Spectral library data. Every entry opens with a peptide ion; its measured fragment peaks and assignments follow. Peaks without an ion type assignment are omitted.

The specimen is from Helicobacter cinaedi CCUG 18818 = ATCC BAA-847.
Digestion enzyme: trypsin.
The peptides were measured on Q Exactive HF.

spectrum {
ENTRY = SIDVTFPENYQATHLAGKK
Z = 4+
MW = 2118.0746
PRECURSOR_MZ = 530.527
110.072   6 "Imm-H"
120.081   76 "Imm-F"
129.102   28 "y1-H2O"
130.086   9 "y1-NH3"
136.076   23 "Imm-Y"
147.113   12 "y1"
173.129   100 "a2"
183.113   11 "b2-H2O"
186.124   11 "int. GK"
187.108   45 "int. DV-CO"
199.108   21 "int. PE-CO"
201.123   28 "b2"
215.103   15 "int. DV"
227.103   26 "int. PE"
229.118   9 "int. ID"
298.139   34 "b3-H2O"
316.152   43 "b3"
332.230   11 "y3"
341.146   20 "int. PEN"
403.265   17 "y4"
468.771   11 "y9-NH3^2"
486.257   13 "y13^3"
498.254   10 "b5-H2O"
516.268   7 "b5"
516.348   15 "y5"
558.809   10 "y10^2"
615.832   14 "y11^2"
645.328   7 "b6-H2O"
653.411   8 "y6"
680.364   11 "y12^2"
728.879   36 "y13^2"
754.460   8 "y7"
825.497   25 "y8"
936.523   7 "y9-NH3"
953.548   11 "y9"
1116.609   7 "y10"
}
P(correct): 0.99

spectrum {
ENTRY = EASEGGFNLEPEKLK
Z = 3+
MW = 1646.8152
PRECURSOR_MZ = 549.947
102.055   26 "a1"
120.081   40 "Imm-F"
129.102   23 "y1-H2O"
130.086   7 "y1-NH3"
147.113   15 "y1"
173.092   24 "a2"
183.077   19 "b2-H2O"
189.087   15 "int. SE-CO"
199.072   15 "int. SE-H2O"
201.087   6 "b2"
217.081   20 "int. SE"
227.102   14 "int. EP"
260.197   12 "y2"
262.118   15 "int. FN"
270.109   11 "b3-H2O"
307.698   11 "y5^2"
355.198   24 "int. PEK"
376.161   6 "int. GGFN"
388.293   13 "y3"
468.281   22 "int. PEKL"
513.194   5 "b6-H2O"
579.314   6 "y10-NH3^2"
587.826   5 "y10^2"
596.381   5 "y5-H2O"
614.388   100 "y5"
671.851   5 "y12-H2O^2"
725.418   19 "y6-H2O"
743.432   23 "y6"
856.515   18 "y7"
970.557   15 "y8"
}
P(correct): 0.99

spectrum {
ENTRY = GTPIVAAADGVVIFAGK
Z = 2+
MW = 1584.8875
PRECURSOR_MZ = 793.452
120.081   10 "Imm-F"
129.102   10 "y1-H2O"
147.112   6 "y1"
171.113   4 "int. VA"
183.149   100 "int. PI-CO"
186.124   4 "y2-H2O"
204.134   14 "y2"
211.144   70 "int. PI"
228.133   4 "a3"
238.119   31 "b3-H2O"
242.150   4 "int. VAA"
256.129   11 "b3"
256.165   7 "int. GVV"
272.124   4 "int. DGV"
275.171   18 "y3"
310.212   36 "int. PIV"
341.219   14 "a4"
343.161   4 "int. ADGV"
369.212   13 "b4"
371.190   9 "int. DGVV"
381.250   16 "int. PIVA"
422.237   40 "y4"
440.286   4 "a5"
450.272   10 "b5-H2O"
452.288   7 "int. PIVAA"
468.286   9 "b5"
521.309   10 "b6-H2O"
535.323   28 "y5"
592.349   5 "b7-H2O"
634.391   19 "y6"
790.484   19 "y8"
905.509   17 "y9"
976.546   29 "y10"
1047.583   33 "y11"
1118.620   50 "y12"
1217.688   34 "y13"
}
P(correct): 0.99

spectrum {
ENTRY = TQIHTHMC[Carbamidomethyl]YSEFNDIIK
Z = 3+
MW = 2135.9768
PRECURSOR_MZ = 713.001
104.053   12 "Imm-M"
110.072   22 "Imm-H"
120.081   17 "Imm-F"
129.102   24 "y1-H2O"
130.086   25 "y1-NH3"
133.043   16 "Imm-C(cam)"
136.076   21 "Imm-Y"
147.113   42 "y1"
212.103   8 "b2-H2O"
230.077   8 "int. ND"
230.114   100 "b2"
239.114   20 "int. HT"
251.150   13 "int. IH"
260.197   31 "y2"
262.118   7 "int. FN"
292.078   6 "int. MC[Carbamidomethyl]"
343.161   6 "int. NDI"
352.197   8 "int. IHT"
359.685   10 "b6^2"
373.282   14 "y3"
377.145   23 "int. FND"
480.260   9 "b4"
488.309   9 "y4"
505.220   18 "b8^2"
581.307   12 "b5"
602.354   13 "y5"
621.261   12 "b10-H2O^2"
685.783   11 "b11-H2O^2"
690.368   6 "a6"
694.791   14 "b11^2"
700.353   11 "b6-H2O"
718.365   21 "b6"
749.419   23 "y6"
759.800   6 "b12-NH3^2"
778.846   7 "y12^2"
849.409   15 "b7"
878.460   19 "y7"
882.857   13 "b14^2"
897.904   9 "y14^2"
954.453   11 "y15^2"
965.493   39 "y8"
1009.431   7 "b8"
1128.557   25 "y9"
1172.484   6 "b9"
1288.597   14 "y10"
1419.621   14 "y11"
1556.687   6 "y12"
}
P(correct): 0.99

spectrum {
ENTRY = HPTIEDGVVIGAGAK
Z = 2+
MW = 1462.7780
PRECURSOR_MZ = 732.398
110.072   32 "Imm-H"
129.102   22 "y1-H2O"
130.086   8 "y1-NH3"
147.113   15 "y1"
171.113   10 "int. IG"
181.096   5 "int. PT-H2O"
197.129   4 "int. TI-H2O"
199.108   6 "int. PT"
215.139   6 "int. TI"
218.150   7 "y2"
235.119   100 "b2"
275.172   10 "y3"
294.181   4 "int. PTI-H2O"
312.195   5 "int. PTI"
346.210   5 "y4"
403.229   20 "y5"
516.316   15 "y6"
615.380   8 "y7"
663.869   7 "y14^2"
723.393   28 "prec-H2O^2"
771.468   11 "y9"
886.505   7 "y10"
930.470   5 "b9-H2O"
948.477   8 "b9"
1015.542   13 "y11"
1128.629   10 "y12"
1211.659   13 "y13-H2O"
1229.682   16 "y13"
1326.716   9 "y14"
}
P(correct): 0.99

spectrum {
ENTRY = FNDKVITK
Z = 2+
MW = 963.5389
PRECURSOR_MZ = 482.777
120.081   100 "Imm-F"
129.102   40 "y1-H2O"
130.086   30 "y1-NH3"
147.113   35 "y1"
230.149   9 "y2-H2O"
245.090   10 "b2-NH3"
248.160   29 "y2"
262.120   13 "b2"
361.244   20 "y3"
400.731   8 "y7-NH3^2"
409.242   9 "y7^2"
457.241   14 "int. NDKV"
460.310   16 "y4"
586.298   13 "b5-H2O"
703.434   13 "y6"
717.389   14 "b6"
817.476   16 "y7"
}
P(correct): 0.99